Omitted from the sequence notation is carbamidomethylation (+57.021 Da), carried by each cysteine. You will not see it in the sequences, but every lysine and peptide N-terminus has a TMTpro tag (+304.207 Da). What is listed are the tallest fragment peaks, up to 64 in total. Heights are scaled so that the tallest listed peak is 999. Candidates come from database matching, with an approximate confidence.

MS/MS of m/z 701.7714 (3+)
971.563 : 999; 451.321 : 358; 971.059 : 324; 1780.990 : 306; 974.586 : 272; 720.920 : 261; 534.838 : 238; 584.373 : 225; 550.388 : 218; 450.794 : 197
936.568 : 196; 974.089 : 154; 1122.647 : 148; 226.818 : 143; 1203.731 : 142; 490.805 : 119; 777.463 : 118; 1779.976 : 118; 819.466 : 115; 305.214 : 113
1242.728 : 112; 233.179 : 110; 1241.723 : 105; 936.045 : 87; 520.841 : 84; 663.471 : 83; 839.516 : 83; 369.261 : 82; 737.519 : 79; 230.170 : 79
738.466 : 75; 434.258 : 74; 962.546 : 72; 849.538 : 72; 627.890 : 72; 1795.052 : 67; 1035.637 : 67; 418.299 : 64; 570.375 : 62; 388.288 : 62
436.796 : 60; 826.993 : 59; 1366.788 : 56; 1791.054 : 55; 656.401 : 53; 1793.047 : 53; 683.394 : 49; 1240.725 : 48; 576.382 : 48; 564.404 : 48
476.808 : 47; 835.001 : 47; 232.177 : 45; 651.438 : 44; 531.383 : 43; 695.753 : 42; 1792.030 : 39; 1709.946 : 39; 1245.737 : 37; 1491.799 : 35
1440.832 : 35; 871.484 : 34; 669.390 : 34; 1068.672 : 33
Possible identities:
  KYPAVSGEIVK (prob. 0.99)
Modifications: only the fixed ones
Monoisotopic mass: 2102.2921 Da
Precursor mass error: +0.1 ppm
Matched intensity: 39%
Precursor neutral mass: 2102.292 Da
Residues the ladder does not order: P3-A4
Fragment annotation: 305.214 -> tag ion, 369.261 -> b1(2+), 450.794 -> b2(2+), 451.321 -> y1, 490.805 -> b3-17(2+), 534.838 -> b4(2+), 550.388 -> y2, 584.373 -> b5(2+), 627.890 -> b6(2+), 656.401 -> b7(2+), 663.471 -> y3, 720.920 -> b8(2+), 737.519 -> b1, 777.463 -> b9(2+), 826.993 -> b10(2+), 849.538 -> y5, 936.568 -> y6, 1035.637 -> y7, 1068.672 -> b4, 1203.731 -> y9, 1366.788 -> y10, 1440.832 -> b8
Probably co-isolated: EGGKPWTSSLK (3+, m/z 701.42): 564.404 -> y2, 651.438 -> y3, 738.466 -> y4, 839.516 -> y5, 1122.647 -> y7

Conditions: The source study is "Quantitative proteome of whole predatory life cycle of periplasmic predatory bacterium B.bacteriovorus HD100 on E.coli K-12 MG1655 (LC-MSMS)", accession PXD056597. The origin of the sample is Bdellovibrio bacteriovorus HD100. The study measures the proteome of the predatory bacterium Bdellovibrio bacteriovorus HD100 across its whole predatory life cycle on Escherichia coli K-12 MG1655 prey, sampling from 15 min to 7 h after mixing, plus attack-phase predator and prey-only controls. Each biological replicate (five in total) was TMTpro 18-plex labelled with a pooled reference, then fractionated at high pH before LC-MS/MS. Sample details: strain: HD100 and K-12 MG1655; material: cell pellet; genotype: wild type; medium: Ca/HEPES buffer. enzyme=trypsin. Acquired on Orbitrap Fusion Lumos.